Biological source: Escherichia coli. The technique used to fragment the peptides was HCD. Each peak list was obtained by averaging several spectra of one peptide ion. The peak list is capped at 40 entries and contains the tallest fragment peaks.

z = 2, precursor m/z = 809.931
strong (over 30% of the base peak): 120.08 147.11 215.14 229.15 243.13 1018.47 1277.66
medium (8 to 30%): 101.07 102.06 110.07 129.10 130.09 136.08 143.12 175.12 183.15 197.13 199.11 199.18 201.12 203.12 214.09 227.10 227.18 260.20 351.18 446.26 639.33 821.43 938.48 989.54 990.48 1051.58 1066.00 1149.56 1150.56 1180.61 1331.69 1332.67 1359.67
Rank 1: IEVPEIGEEVIEIK plus a sodium ion in place of a proton (+21.982 Da), site not determined (0.99)
Species: Escherichia coli
Fragment assignments: 102.06 (immonium E) | 129.10 (y1-H2O) | 130.09 (y1-NH3) | 147.11 (y1) | 197.13 (int(VP)) | 199.11 (int(PE-CO)) | 215.14 (a2) | 227.10 (int(PE)) | 243.13 (b2) | 260.20 (y2) | 639.33 (y11²⁺) | 938.48 (y8) | 990.48 (a9) | 1018.47 (b9) | 1180.61 (y10) | 1277.66 (y11) | 1331.69 (a12) | 1332.67 (a12 M+1) | 1359.67 (b12)